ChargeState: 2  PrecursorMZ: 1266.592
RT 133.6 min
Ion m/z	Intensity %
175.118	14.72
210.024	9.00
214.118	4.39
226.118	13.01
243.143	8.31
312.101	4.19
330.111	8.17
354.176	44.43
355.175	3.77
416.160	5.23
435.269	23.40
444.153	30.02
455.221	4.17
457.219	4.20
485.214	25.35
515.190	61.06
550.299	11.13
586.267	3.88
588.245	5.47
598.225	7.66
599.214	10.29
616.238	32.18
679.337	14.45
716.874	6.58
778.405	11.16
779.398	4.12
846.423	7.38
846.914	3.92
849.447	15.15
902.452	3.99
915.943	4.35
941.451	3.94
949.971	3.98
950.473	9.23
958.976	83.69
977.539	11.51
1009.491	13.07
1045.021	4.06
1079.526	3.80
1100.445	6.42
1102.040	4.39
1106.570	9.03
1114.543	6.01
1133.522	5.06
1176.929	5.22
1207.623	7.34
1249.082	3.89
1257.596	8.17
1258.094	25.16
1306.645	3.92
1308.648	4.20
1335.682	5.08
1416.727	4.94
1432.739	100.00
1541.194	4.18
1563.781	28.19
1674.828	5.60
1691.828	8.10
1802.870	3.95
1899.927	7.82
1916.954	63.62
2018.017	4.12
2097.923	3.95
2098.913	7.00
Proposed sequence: C[Pyro-carbamidomethyl]SVNATPQQMPQTEKAVEDFLR, probability 70%
Neutral mass: 2531.169 Da
Annotated peaks: y12+ at 1432.739, y16++ at 958.976, y16+ at 1916.954, b5+ at 515.190, internal PQQ at 354.176, b6+ at 616.238, b4+ at 444.153, y13+ at 1563.781, internal PQQM at 485.214, precursor-NH3++ at 1258.094, y3+ at 435.269, y7+ at 849.447, y1+ at 175.118, y5+ at 679.337, y17++ at 1009.491, internal PQ at 226.118, y8+ at 977.539, y6+ at 778.405, y4+ at 550.299, b6-NH3+ at 599.214, y16-NH3++ at 950.473, y9+ at 1106.570, b3+ at 330.111, precursor-H2O++ at 1257.596, y14+ at 1691.828, y16-NH3+ at 1899.927, b6-H2O+ at 598.225, y14++ at 846.423, y10+ at 1207.623, b19+ M+1 at 2098.913, y12++ at 716.874, b10+ at 1100.445, y14-NH3+ at 1674.828, a6+ at 588.245, a4+ at 416.160, y11+ at 1335.682, internal VN at 214.118, y19++ at 1102.040, b3-H2O+ at 312.101, internal TPQQ at 455.221, y17+ at 2018.017, y18++ at 1045.021, y16-H2O++ at 949.971, b19+ at 2097.923, y15-NH3+ at 1802.870

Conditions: Species in the dataset: Homo sapiens and Mus musculus. The peptides result from digestion with trypsin. MS instrument: Q Exactive.